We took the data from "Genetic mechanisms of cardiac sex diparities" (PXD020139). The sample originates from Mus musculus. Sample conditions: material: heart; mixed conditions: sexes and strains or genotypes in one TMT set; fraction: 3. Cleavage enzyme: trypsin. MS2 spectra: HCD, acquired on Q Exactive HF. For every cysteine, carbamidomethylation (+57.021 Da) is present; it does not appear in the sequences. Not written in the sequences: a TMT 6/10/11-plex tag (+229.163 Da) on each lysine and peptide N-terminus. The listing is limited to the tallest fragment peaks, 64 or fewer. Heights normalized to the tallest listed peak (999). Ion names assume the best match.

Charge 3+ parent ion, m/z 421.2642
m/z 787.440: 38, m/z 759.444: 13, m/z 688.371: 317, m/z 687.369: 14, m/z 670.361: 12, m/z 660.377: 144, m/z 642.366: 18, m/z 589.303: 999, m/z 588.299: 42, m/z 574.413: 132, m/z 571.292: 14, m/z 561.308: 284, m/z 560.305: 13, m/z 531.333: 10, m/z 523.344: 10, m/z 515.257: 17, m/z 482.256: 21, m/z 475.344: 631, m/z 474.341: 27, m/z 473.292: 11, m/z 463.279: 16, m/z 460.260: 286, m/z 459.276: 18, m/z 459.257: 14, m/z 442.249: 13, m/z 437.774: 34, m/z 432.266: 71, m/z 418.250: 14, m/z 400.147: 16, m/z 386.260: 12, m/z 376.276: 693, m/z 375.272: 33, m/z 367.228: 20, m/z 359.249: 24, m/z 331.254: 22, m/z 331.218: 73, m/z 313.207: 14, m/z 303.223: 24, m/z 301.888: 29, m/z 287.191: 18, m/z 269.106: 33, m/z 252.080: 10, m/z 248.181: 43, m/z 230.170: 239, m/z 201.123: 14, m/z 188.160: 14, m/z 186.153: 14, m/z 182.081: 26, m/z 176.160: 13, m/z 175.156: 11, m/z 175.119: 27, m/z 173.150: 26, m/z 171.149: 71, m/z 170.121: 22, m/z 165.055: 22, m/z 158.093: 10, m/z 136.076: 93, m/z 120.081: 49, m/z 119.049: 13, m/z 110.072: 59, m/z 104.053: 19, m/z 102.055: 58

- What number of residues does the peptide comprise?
  The peptide is 7 residues long.

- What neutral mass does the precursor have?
  1260.771 Da, where the mass equals 3 times (m/z − 1.00728).

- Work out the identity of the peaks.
  376.276 y1 +K; 475.344 y2 +V; 574.413 y3 +V; 331.218 b1 +T; 460.260 b2 +E; 589.303 b3 +E; 688.371 b4 +V; 787.440 b5 +V; 359.249 y1-NH3; 442.249 b2-H2O; 571.292 b3-H2O; 670.361 b4-H2O; 303.223 a1; 432.266 a2; 561.308 a3; 660.377 a4; 759.444 a5; 102.055 immonium E; 230.170 whole tag

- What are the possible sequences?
  TEEVVVK
Estimated confidence: 99%

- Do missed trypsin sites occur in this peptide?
  Zero.

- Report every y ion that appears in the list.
  y1, y2 and y3.

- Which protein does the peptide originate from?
  Titin (Ttn, A2ASS6), residues 19978 to 19984.

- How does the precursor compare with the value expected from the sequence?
  The theoretical m/z is 421.2638, which gives an error of +1.0 ppm.